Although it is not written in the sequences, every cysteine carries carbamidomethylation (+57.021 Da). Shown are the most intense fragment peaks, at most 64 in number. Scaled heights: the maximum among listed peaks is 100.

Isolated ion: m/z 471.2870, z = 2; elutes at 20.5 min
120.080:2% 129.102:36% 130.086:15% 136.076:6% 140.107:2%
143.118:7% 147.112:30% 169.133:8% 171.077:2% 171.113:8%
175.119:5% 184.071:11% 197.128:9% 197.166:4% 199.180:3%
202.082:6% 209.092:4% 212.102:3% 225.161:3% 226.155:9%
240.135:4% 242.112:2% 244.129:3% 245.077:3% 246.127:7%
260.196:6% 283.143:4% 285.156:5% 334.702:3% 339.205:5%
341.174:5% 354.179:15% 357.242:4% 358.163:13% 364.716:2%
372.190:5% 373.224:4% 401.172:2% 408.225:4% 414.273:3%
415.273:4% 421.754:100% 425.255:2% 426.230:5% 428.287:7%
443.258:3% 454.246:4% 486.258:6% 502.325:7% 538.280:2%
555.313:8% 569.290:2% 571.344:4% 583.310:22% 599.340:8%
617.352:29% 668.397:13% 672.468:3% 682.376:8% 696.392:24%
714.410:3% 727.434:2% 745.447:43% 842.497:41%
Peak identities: 421.754 -> y7(2+), 745.447 -> y6, 842.497 -> y7, 129.102 -> y1-H2O, 147.112 -> y1, 617.352 -> y5, 696.392 -> int(PKDELI), 583.310 -> int(PKDEL), 130.086 -> y1-NH3, 358.163 -> int(DEL), 226.155 -> int(PK), 197.128 -> b2, 682.376 -> b6, 599.340 -> y5-H2O, 169.133 -> a2, 502.325 -> y4, 260.196 -> y2, 486.258 -> int(KDEL), 285.156 -> b5(2+), 373.224 -> y6(2+), 244.129 -> int(KD), 245.077 -> int(DE), 727.434 -> y6-H2O, 364.716 -> y6-NH3(2+), 569.290 -> b5
Call: VPKDELIK
P(correct): 99%
Modified residues: none
Theoretical neutral mass: 940.5593 Da
Precursor mass error: +0.1 ppm
Backbone bonds with an ion: 7 of 7
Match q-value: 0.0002
Taxon: Mus musculus
Precursor neutral mass: 940.559 Da

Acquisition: Derived from Mus musculus. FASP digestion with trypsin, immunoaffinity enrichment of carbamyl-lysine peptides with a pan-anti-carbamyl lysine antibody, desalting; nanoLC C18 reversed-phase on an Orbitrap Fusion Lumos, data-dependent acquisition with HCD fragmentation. Recorded for this sample: material: liver; extract: carbamyl-lysine peptide immunoenrichment. Proteins were subjected to digestion with trypsin. Spectra were recorded on Orbitrap Fusion Lumos using HCD fragmentation.